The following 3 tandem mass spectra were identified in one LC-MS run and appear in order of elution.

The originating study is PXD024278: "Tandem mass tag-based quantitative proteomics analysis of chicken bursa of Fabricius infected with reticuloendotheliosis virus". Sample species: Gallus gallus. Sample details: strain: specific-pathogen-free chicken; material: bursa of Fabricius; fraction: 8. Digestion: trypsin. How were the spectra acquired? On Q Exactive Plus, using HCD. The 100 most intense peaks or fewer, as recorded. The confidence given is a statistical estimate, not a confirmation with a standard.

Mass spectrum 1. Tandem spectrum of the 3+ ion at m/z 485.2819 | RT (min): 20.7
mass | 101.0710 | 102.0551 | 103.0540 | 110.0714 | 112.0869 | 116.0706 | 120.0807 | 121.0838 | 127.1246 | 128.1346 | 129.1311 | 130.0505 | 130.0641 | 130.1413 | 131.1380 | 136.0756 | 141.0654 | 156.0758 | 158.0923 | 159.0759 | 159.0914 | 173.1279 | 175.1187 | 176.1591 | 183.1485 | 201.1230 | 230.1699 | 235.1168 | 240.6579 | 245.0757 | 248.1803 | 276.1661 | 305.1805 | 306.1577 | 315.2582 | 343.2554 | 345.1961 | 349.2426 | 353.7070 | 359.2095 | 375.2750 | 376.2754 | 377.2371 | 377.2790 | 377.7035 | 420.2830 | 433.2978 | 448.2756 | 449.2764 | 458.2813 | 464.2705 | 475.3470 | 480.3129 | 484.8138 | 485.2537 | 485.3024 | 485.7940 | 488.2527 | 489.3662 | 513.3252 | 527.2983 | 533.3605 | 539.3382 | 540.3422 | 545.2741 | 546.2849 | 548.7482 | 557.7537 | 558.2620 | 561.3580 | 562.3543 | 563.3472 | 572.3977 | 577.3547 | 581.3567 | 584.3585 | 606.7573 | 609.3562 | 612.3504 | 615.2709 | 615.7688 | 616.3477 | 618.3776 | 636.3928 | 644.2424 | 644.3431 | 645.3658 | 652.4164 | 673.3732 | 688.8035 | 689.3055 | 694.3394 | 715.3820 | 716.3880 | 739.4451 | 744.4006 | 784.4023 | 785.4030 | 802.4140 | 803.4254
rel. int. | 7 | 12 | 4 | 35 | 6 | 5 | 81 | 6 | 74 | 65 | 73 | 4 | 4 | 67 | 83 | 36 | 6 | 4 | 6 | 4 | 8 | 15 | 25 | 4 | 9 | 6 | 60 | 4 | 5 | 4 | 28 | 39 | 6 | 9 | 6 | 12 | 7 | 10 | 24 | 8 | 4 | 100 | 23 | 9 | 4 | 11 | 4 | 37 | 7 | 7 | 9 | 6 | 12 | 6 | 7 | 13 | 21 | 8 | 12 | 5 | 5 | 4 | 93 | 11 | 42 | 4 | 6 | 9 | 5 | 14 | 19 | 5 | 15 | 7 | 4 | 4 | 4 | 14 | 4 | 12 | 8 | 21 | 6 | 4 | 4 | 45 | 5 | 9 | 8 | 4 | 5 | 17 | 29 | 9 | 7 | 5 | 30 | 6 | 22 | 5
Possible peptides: {"[TMT6plex]-EEGVASLYK[TMT6plex]": "98%"}
Formula: C60[13C]8H110N12[15N]2O20; Share of listed intensity explained: 54%; Bonds covered: 8 of 8; Protein match: Mitochondrial carnitine/acylcarnitine carrier protein (SLC25A20, A0A8V0ZFV5); Species: Gallus gallus
Labelled peaks:
- imm(E), 102.06
- reporter ion, 127.12
- reporter ion, 128.13
- reporter ion, 129.13
- reporter ion, 130.14
- reporter ion, 131.14
- imm(Y), 136.08
- intact tag, 230.17
- b1, 359.21
- y1, 376.28
- y1 isotope, 377.28
- b2, 488.25
- y2, 539.34
- y2 isotope, 540.34
- b3, 545.27
- a4, 616.35
- b4, 644.34
- y3, 652.42
- b5, 715.38
- b5 isotope, 716.39
- y4, 739.45
- b6-H2O, 784.40
- b6-H2O isotope, 785.40
- b6, 802.41

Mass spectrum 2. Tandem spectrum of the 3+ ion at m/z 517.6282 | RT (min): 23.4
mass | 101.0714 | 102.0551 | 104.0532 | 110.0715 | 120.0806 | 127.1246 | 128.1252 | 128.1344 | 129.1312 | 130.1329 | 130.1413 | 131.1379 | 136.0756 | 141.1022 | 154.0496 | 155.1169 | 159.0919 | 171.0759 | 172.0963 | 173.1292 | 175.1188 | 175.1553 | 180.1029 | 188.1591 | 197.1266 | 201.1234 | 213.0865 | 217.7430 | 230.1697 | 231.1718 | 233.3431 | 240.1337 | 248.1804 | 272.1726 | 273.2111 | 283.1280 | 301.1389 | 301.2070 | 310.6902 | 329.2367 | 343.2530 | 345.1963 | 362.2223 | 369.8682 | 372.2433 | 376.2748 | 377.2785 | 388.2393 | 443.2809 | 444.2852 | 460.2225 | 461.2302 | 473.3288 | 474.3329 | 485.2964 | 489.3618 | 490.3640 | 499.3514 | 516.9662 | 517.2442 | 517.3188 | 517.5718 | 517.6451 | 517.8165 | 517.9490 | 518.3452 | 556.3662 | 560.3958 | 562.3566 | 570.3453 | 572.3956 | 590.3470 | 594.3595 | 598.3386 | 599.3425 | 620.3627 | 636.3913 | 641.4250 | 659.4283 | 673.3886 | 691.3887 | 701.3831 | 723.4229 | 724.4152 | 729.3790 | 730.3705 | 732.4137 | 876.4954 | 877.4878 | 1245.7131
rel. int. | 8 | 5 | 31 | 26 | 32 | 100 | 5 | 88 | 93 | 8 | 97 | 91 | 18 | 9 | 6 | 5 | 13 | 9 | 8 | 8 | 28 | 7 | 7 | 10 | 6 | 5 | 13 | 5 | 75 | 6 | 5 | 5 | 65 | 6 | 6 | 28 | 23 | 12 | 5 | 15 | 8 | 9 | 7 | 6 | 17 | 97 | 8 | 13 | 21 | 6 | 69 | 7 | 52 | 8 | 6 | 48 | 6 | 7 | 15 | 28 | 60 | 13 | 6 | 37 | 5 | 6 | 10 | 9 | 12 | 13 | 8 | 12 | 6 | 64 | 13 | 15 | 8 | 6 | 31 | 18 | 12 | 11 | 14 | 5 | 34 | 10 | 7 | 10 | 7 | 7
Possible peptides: {"[TMT6plex]-AAPEMVSM[Oxidation]LK[TMT6plex]": "99%"}
Formula: C62[13C]8H121N13[15N]2O19S2; Share of listed intensity explained: 52%; Bonds covered: 8 of 9; Protein match: Glutaryl-CoA dehydrogenase, mitochondrial (GCDH, A0A8V0X9H4); Species: Gallus gallus
Labelled peaks:
- imm(E), 102.06
- imm(M), 104.05
- reporter ion, 127.12
- reporter ion, 128.13
- reporter ion, 128.13
- reporter ion, 129.13
- reporter ion, 130.13
- reporter ion, 130.14
- reporter ion, 131.14
- intact tag, 230.17
- intact tag isotope, 231.17
- a1, 273.21
- b1, 301.21
- b2, 372.24
- y1, 376.27
- y1 isotope, 377.28
- y2, 489.36
- y2 isotope, 490.36
- a4, 570.35
- y3-CH4SO, 572.40
- b4, 598.34
- b4 isotope, 599.34
- y3, 636.39
- y4-CH4SO, 659.43
- a5, 701.38
- y4, 723.42
- b5, 729.38

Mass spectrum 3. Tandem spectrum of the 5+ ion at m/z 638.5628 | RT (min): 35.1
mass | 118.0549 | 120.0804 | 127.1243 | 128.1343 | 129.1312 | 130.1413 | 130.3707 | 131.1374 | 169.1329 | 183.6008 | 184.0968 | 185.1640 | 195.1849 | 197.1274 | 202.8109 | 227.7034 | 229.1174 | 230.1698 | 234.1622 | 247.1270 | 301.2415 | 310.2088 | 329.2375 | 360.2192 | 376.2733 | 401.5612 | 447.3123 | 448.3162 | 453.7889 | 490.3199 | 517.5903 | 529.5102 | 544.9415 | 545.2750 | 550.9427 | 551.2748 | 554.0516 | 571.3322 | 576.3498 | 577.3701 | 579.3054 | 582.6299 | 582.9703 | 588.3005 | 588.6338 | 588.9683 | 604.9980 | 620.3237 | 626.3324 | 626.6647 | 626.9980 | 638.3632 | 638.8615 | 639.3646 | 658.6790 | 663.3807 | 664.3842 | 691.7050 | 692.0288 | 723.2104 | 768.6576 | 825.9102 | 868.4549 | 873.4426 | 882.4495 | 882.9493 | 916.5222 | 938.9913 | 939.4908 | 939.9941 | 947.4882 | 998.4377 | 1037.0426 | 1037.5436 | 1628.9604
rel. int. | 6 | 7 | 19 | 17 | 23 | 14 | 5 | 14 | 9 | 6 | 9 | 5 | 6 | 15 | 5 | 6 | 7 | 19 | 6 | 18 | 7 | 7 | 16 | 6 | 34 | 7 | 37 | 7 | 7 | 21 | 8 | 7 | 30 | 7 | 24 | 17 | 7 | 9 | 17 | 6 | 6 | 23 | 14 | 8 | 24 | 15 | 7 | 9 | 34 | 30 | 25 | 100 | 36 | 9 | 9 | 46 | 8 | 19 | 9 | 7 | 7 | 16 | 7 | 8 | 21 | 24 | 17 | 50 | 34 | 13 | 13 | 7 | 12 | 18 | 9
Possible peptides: {"[TMT6plex]-AM[Oxidation]ESHK[TMT6plex]DEFTIIPVLVGALSEAK[TMT6plex]": "90%"}
Formula: C135[13C]12H241N30[15N]3O42S; Share of listed intensity explained: 57%; Bonds covered: 9 of 22; Protein match: Protein MEMO1 (MEMO1, A0A8V0XXE6); Species: Gallus gallus
Labelled peaks:
- imm(F), 120.08
- reporter ion, 127.12
- reporter ion, 128.13
- reporter ion, 129.13
- reporter ion, 130.14
- reporter ion, 131.14
- int(PV-CO), 169.13
- int(PV), 197.13
- intact tag, 230.17
- int(IPV), 310.21
- y1, 376.27
- y2, 447.31
- y2 isotope, 448.32
- b10(3+), 550.94
- b10(3+) isotope, 551.27
- y3, 576.35
- b11(3+), 588.63
- b11(3+) isotope, 588.97
- b12(3+), 626.33
- b12(3+) isotope, 626.66
- b12(3+) 2nd isotope, 627.00
- b13(3+), 658.68
- y4, 663.38
- y4 isotope, 664.38
- b14(3+), 691.71
- b10(2+), 825.91
- b11-H2O(2+), 873.44
- b11(2+), 882.45
- b11(2+) isotope, 882.95
- b12(2+), 938.99
- b12(2+) isotope, 939.49
- b12(2+) 2nd isotope, 939.99
- b14(2+), 1037.04
- b14(2+) isotope, 1037.54